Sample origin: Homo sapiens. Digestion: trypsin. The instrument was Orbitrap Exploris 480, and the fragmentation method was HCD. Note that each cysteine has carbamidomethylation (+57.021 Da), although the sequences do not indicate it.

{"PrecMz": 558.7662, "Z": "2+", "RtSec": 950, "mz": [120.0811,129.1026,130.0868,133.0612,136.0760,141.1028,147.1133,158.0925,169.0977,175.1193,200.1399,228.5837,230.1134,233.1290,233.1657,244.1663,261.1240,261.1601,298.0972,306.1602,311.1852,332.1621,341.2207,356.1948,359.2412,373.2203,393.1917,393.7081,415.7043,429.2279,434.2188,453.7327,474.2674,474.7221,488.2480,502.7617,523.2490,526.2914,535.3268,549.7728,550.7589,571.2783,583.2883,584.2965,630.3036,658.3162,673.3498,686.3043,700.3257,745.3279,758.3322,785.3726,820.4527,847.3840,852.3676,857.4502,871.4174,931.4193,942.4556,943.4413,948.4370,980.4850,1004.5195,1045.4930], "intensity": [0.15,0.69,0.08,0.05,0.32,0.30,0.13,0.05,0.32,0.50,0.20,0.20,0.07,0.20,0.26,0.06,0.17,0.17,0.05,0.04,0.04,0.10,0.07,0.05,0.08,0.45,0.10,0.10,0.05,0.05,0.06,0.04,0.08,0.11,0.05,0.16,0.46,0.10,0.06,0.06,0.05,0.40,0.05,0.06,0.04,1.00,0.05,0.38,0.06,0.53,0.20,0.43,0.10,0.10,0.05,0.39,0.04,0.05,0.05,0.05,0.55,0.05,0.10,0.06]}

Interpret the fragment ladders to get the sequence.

A neutral mass of 1115.518 Da follows from the precursor at m/z 558.7662 with charge 2+.

From the C-terminus, the y series, with water plus one proton (19.018) as its origin:
y1 175.1193: +156.1015 = R
y2 306.1602: +131.0409 = M
y3 434.2188: +128.0586 = Q
y4 571.2783: +137.0595 = H
y5 686.3043: +115.0260 = D
y6 785.3726: +99.0683 = V
y7 948.4370: +163.0644 = Y
y8 1045.4930: +97.0560 = P
MH+ minus the last y ion: 71.03 = A

Start at 1.007 (a proton) and follow the b series from the N-terminus:
b2 169.0977: +168.0904 = a gap that could be A + P
b3 332.1621: +163.0644 = Y

Matched to APYVDHQMR, 1115.518 Da calc.

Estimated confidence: 99%
Peak labels: y(1) = 175.12, y(2) = 306.16, y(3) = 434.22, y(4) = 571.28, y(5) = 686.30, y(6) = 785.37, y(6)++ = 393.19, y(7) = 948.44, y(7)++ = 474.72, y(8) = 1045.49, y(8)++ = 523.25, b(2) = 169.10, b(3) = 332.16, y(1)-NH3 = 158.09, y(7)-NH3 = 931.42, a(2) = 141.10, Imm-Y = 136.08